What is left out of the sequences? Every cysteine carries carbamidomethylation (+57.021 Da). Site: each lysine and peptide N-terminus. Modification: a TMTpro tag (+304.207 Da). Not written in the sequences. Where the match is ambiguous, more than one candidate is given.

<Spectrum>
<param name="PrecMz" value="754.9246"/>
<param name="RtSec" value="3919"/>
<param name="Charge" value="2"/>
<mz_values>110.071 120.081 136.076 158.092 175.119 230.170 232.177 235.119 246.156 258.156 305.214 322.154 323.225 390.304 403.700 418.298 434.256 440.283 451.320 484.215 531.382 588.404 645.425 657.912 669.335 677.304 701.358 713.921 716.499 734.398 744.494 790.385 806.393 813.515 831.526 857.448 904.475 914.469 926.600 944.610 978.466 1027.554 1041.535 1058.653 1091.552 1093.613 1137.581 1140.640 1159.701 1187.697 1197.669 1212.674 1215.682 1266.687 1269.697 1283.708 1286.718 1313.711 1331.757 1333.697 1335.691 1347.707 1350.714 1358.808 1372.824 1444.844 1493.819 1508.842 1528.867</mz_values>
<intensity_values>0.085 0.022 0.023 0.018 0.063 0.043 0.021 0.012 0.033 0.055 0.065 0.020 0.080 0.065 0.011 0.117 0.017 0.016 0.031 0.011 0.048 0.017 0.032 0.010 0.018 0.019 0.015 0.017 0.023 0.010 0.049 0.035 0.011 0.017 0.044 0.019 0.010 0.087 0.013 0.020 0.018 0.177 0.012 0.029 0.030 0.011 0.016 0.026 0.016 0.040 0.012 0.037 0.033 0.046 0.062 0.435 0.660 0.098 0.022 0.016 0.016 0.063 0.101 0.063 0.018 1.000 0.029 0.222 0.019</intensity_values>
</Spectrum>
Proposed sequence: ILGGVSLNEM(ox)R
Probability correct: 0.90
PTMs: oxidation on M10 | Elemental formula: C58[13C]7H114N16[15N]2O20S | Calculated monoisotopic mass: 1507.8353 Da | Mass error: -0.4 ppm | Backbone bonds with an ion: 10 of 10 | Source protein: Syntaxin-binding protein 1 (Stxbp1, P61765) | Protein positions: 541-551 | Cleavage: one end was not made by the enzyme | Order not fixed by the main ion series: none
Fragment ions: y1 +R = 175.119, y2 +M(ox) = 322.154, y9 = 978.466, y10 +L = 1091.552, b1 +I = 418.298, b2 +L = 531.382, b3 +G = 588.404, b4 +G = 645.425, b5 +V = 744.494, b6 +S = 831.526, b7 +L = 944.610, b8 +N = 1058.653, b9 +E = 1187.697, y1-17 = 158.092, y2-64 = 258.156, y6-64 = 701.358, y8-64 = 857.448, y9-64 = 914.469, y10-64 = 1027.554, b6-18 = 813.515, b7-18 = 926.600, a1 = 390.304, a5 = 716.499, a9 = 1159.701, precursor = 1508.842, cleaved tag = 305.214

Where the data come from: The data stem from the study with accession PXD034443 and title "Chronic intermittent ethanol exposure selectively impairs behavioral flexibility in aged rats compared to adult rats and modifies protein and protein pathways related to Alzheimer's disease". Biological source: Rattus norvegicus. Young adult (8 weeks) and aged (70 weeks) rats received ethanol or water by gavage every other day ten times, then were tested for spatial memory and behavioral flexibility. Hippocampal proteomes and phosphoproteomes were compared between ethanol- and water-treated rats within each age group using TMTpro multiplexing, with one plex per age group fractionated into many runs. Sample conditions: material: hippocampus; time: aged (70 weeks old at start); tmt mix: ethanol gavage and water gavage rats; fraction: 11. Proteolysis was carried out with trypsin. The experiment used Q Exactive HF as its mass spectrometer.